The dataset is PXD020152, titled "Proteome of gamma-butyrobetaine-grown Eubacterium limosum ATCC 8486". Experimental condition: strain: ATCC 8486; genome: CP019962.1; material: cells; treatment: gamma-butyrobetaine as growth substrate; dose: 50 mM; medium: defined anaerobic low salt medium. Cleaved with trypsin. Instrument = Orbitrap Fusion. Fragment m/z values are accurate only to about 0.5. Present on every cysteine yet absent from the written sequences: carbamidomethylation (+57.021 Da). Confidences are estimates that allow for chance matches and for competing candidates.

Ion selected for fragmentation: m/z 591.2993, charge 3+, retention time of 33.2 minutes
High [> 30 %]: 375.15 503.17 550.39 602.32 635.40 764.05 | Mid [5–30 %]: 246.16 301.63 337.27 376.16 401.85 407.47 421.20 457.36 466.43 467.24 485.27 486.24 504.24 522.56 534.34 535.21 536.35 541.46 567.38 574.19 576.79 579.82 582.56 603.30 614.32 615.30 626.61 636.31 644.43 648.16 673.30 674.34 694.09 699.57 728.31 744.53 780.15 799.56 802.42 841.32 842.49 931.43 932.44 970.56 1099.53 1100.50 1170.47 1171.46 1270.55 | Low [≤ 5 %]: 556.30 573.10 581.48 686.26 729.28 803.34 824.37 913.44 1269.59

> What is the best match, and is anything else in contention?
VNATVENIEEAVQEAR [confident, 99%]

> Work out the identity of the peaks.
246.16 (y2), 301.63 (y5 2+), 337.27 (y6 2+), 375.15 (y3), 376.16 (y3 isotope), 401.85 (y7 2+), 421.20 (b8 2+), 466.43 (y8 2+), 485.27 (b5), 503.17 (y4), 504.24 (y4 isotope), 550.39 (b10 2+), 576.79 (b11-H2O 2+), 579.82 (y10 2+), 602.32 (y5), 603.30 (y5 isotope), 614.32 (b6), 635.40 (b12 2+), 644.43 (y11 2+), 673.30 (y6), 674.34 (y6 isotope), 699.57 (b13 2+), 728.31 (b7), 744.53 (y13 2+), 764.05 (b14 2+), 780.15 (y14 2+), 799.56 (b15 2+), 802.42 (y7), 803.34 (y7 isotope), 824.37 (b8-NH3), 841.32 (b8), 842.49 (b8 isotope), 913.44 (y8-H2O), 931.43 (y8), 932.44 (y8 isotope), 970.56 (b9), 1099.53 (b10), 1100.50 (b10 isotope), 1170.47 (b11), 1171.46 (b11 isotope), 1269.59 (b12), 1270.55 (y11-NH3)